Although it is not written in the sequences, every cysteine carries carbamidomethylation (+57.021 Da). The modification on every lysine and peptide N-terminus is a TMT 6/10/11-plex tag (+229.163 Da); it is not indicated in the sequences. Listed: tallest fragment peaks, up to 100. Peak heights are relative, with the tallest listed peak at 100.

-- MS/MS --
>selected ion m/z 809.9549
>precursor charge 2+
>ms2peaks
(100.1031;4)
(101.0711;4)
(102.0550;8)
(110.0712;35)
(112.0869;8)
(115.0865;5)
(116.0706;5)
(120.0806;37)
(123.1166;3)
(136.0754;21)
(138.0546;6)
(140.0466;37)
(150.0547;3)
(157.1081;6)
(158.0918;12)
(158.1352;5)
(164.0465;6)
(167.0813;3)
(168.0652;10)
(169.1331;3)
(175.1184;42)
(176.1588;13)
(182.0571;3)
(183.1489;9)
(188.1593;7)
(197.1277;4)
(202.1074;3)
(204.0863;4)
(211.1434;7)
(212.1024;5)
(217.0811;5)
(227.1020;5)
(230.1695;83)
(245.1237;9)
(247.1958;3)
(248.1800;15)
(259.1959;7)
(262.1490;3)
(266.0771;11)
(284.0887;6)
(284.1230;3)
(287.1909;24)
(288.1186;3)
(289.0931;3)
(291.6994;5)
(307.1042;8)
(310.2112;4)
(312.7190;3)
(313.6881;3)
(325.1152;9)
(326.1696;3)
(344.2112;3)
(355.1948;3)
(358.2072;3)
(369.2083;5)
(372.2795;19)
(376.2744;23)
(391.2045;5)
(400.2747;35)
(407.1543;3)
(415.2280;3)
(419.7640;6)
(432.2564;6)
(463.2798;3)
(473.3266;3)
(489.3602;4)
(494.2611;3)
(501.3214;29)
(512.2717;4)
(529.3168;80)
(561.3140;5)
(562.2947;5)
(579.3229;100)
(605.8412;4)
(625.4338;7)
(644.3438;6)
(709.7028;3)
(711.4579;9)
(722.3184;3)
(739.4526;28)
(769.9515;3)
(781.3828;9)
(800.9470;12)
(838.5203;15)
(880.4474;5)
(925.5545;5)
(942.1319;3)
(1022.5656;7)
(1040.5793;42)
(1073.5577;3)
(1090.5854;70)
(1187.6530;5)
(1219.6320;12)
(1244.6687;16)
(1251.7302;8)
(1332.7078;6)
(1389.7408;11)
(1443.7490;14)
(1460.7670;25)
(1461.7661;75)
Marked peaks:
immonium E	102.0550
immonium R-NH3	112.0869
immonium F	120.0806
y1-H2O	157.1081
y1-NH3	158.0918
y1	175.1184
PI-CO internal	183.1489
PI internal	211.1434
EP internal	227.1020
intact tag	230.1695
y2-NH3	245.1237
a1	259.1959
y2	262.1490
b1	287.1909
PIV internal	310.2112
y3-NH3	358.2072
a2	372.2795
b2	400.2747
SDFG internal	407.1543
y4-NH3	415.2280
y4	432.2564
a3	501.3214
PIVSD internal	512.2717
b3	529.3168
y5-H2O	561.3140
y5-NH3	562.2947
y5	579.3229
a5	711.4579
b5	739.4526
y7	781.3828
precursor-H2O^2	800.9470
b6	838.5203
y8	880.4474
b7	925.5545
b8-H2O	1022.5656
b8	1040.5793
y10-NH3	1073.5577
y10	1090.5854
b9	1187.6530
y11	1219.6320
b10	1244.6687
y12	1332.7078
Best match: GLEPIVSDFGLSR
ID confidence: 99%
Lower-ranked matches: none
PTMs: only the fixed ones; Molecular formula: C70[13C]4H120N17[15N]O22; Calculated mass: 1617.8929 Da; Mass error: +1.4 ppm; Matched intensity: 62%; Bonds covered: 11 of 12; Source protein: receptor protein-tyrosine kinase (NEMVEDRAFT_v1g117565, A7SGK0); Location: 163-175; Protein's organism: Nematostella vectensis; Measured neutral mass: 1617.895 Da; Residues whose order the peaks leave open: P4-I5

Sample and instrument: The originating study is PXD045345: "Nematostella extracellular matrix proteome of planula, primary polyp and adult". In terms of species, the sample is from Nematostella vectensis. Sample conditions: material: decellularized mesoglea (extracellular matrix). Peptides were produced with trypsin as the protease. The instrument used was Q Exactive.